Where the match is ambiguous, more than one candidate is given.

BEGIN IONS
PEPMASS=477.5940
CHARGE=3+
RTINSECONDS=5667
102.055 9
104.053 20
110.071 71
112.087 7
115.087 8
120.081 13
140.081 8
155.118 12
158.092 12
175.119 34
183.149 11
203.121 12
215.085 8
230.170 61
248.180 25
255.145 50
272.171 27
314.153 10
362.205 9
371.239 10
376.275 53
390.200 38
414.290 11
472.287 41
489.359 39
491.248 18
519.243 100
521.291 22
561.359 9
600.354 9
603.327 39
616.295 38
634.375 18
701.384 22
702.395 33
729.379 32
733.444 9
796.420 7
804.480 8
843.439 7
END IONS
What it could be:
#1 [TMT6plex]-C[Carbamidomethyl]EPIVMTVPR (confidence 99%)
Elemental formula: C59[13C]4H108N15[15N]O17S2
Precursor error: -1.6 ppm
Matched intensity: 64%
Bond coverage: 9 of 9
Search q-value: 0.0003
Neutral mass: 1429.760 Da
Identified fragments: [(102.055, "imm E"), (104.053, "imm M"), (112.087, "imm R-NH3"), (158.092, "y1-NH3"), (175.119, "y1"), (230.170, "cleaved tag"), (255.145, "y2-NH3"), (272.171, "y2"), (362.205, "a1"), (371.239, "y3"), (390.200, "b1"), (472.287, "y4"), (491.248, "a2"), (519.243, "b2"), (521.291, "y9^2"), (603.327, "y5"), (616.295, "b3"), (701.384, "a4"), (702.395, "y6"), (729.379, "b4")]

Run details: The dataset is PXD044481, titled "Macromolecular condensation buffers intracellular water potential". The sample was taken from Mus musculus. Protein digestion was performed with trypsin. The fragmentation method was HCD, and the measurements were made on Q Exactive.